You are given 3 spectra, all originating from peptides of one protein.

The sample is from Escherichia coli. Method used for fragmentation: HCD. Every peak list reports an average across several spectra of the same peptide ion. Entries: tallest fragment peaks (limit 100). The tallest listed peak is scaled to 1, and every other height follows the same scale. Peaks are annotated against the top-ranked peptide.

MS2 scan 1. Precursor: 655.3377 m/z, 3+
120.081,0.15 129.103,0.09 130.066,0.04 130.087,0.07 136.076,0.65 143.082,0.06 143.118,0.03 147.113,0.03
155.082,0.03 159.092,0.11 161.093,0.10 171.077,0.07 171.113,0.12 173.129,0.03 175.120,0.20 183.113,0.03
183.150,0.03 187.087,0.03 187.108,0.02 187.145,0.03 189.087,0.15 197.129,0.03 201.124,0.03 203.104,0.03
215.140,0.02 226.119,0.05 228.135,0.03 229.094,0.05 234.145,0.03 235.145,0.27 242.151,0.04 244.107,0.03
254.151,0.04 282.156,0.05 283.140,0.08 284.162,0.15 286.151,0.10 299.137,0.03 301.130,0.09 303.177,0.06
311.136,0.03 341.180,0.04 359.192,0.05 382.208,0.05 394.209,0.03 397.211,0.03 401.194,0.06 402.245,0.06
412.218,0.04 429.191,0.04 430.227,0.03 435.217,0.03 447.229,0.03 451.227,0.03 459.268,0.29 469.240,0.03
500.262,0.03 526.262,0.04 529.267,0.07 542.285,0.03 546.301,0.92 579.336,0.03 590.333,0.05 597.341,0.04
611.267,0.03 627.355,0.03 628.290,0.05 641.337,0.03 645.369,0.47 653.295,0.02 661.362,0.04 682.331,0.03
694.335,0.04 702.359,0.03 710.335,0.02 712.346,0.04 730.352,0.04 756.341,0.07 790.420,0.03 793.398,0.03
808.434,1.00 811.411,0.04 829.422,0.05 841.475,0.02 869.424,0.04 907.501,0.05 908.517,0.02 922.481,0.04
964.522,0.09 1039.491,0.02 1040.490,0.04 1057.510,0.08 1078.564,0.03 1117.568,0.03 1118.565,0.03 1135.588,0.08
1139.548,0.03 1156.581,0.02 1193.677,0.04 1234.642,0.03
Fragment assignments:
ion	m/z
y1+	175.120
y2+	303.177
y3+	402.245
y4+	459.268
y5+	546.301
y6+	645.369
y7+	808.434
y8+	907.501
y9+	964.522
y10+	1078.564
y11+	1135.588
b2+	189.087
b4+	359.192
b5+	430.227
b8+	730.352
b9+	829.422
b12+	1057.510
b13+	1156.581
y2-NH3+	286.151
y6-H2O+	627.355
y7-H2O+	790.420
y11-H2O+	1117.568
y11-NH3+	1118.565
y13-NH3++	702.359
b2-H2O+	171.077
b3-H2O+	284.162
b4-H2O+	341.180
b5-H2O+	412.218
b6-H2O+	469.240
b7-H2O+	526.262
b8-H2O+	712.346
b9-H2O+	811.411
b12-H2O+	1039.491
b12-NH3+	1040.490
b13-NH3+	1139.548
a2+	161.093
internal-LG-CO	143.118
internal-LG	171.113
internal-VS	187.108
internal-TL-CO	187.145
internal-TL-H2O	197.129
internal-TL	215.140
internal-VQ	228.135
internal-GNG	229.094
internal-LGA	242.151
internal-GW	244.107
internal-GGW	301.130
immonium Y	136.076
immonium W	159.092
y8+ M+1	908.517
Peptide candidates:
- STLGAGGWVGNGVYVSGVQR (99%)

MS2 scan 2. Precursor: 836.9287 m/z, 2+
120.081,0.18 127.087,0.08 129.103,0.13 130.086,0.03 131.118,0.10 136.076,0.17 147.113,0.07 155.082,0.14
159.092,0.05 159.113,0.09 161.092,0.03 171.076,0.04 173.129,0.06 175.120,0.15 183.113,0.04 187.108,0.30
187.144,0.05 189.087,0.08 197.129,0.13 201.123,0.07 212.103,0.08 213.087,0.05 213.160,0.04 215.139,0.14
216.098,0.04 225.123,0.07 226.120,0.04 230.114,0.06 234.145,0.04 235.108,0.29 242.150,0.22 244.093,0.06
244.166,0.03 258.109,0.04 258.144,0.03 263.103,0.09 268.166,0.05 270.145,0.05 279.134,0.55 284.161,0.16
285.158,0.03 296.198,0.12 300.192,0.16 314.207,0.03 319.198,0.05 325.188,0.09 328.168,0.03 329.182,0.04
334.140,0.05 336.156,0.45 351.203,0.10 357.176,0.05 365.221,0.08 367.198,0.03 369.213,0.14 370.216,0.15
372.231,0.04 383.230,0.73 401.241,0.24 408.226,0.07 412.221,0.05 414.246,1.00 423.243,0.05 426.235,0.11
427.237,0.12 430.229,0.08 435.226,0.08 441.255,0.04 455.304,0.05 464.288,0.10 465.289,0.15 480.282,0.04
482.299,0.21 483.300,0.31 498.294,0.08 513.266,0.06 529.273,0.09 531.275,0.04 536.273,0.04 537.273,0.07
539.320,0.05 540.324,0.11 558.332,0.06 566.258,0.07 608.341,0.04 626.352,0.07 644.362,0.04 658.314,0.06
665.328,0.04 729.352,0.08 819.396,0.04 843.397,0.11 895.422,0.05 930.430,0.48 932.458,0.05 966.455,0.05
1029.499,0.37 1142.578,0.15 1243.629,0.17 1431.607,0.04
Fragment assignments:
ion	m/z
y1+	175.120
y4+	414.246
y5+	529.273
y6+	658.314
y7+	729.352
y8+	843.397
y9+	930.430
y10+	1029.499
y11+	1142.578
y12+	1243.629
b2+	189.087
b4+	430.229
b5+	531.275
b6+	644.362
b2-H2O+	171.076
b3-H2O+	284.161
b4-H2O+	412.221
b5-H2O+	513.266
b6-H2O+	626.352
a2+	161.092
internal-TLV-H2O	296.198
internal-LVS	300.192
internal-TLV	314.207
internal-SLQ	329.182
internal-TLVS	401.241
Peptide candidates:
- TSLQTLVSNAEDPAAR (99%)

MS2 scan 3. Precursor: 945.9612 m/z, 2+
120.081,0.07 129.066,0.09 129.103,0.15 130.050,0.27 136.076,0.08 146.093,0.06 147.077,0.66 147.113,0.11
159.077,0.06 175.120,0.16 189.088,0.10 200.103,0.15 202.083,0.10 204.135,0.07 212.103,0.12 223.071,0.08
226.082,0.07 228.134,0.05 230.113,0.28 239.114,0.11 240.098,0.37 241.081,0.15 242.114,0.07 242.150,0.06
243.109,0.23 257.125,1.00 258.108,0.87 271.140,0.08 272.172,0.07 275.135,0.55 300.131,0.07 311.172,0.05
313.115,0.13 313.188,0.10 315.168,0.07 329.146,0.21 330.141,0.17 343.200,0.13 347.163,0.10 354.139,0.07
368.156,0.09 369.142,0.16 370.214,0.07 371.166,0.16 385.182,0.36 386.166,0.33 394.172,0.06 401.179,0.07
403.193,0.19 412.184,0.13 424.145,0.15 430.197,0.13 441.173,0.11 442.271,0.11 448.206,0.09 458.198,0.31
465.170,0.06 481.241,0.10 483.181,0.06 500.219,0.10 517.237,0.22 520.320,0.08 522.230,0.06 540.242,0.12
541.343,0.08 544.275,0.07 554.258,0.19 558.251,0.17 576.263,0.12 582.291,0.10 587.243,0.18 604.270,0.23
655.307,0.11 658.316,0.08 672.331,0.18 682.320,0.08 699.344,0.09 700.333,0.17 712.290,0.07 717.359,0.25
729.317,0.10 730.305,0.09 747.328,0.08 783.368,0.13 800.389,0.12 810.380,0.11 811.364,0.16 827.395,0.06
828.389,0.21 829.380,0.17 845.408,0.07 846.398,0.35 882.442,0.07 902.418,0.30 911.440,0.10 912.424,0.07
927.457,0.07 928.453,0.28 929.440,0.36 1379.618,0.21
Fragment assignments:
ion	m/z
y1+	147.077
y2+	275.135
y3+	403.193
y4+	517.237
y5+	604.270
y6+	717.359
y7+	845.408
b2+	189.088
b5+	448.206
b6+	576.263
b8+	747.328
b9+	846.398
y1-H2O+	129.066
y1-NH3+	130.050
y2-H2O+	257.125
y3-H2O+	385.182
y3-NH3+	386.166
y5-NH3+	587.243
y6-H2O+	699.344
y6-NH3+	700.333
y7-H2O+	827.395
y8-NH3+	929.440
b3-H2O+	258.108
b4-H2O+	329.146
b5-H2O+	430.197
b6-H2O+	558.251
b8-H2O+	729.317
b8-NH3+	730.305
b9-H2O+	828.389
b10-H2O+	927.457
internal-SA	159.077
internal-SN	202.083
internal-TQ-H2O	212.103
internal-TQ	230.113
internal-QL	242.150
internal-NQ	243.109
internal-GNV	271.140
internal-QGN	300.131
internal-NVV	313.188
internal-LSN	315.168
internal-SNQ	330.141
internal-TQL	343.200
internal-SSAT	347.163
internal-GNVV	370.214
internal-NQQ	371.166
internal-TQGN	401.179
internal-VTQL	442.271
internal-SNQQ	458.198
b9-H2O+ M+1	829.380
Peptide candidates:
- TSSATQGNVVTQLSNQQQ (99%)

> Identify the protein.
Flagellar hook-associated protein 1 (flgK, P33235).

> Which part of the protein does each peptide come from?
STLGAGGWVGNGVYVSGVQR (46-65), TSLQTLVSNAEDPAAR (115-130), TSSATQGNVVTQLSNQQQ (488-505).

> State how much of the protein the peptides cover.
54 of 547 amino acid residues (10%).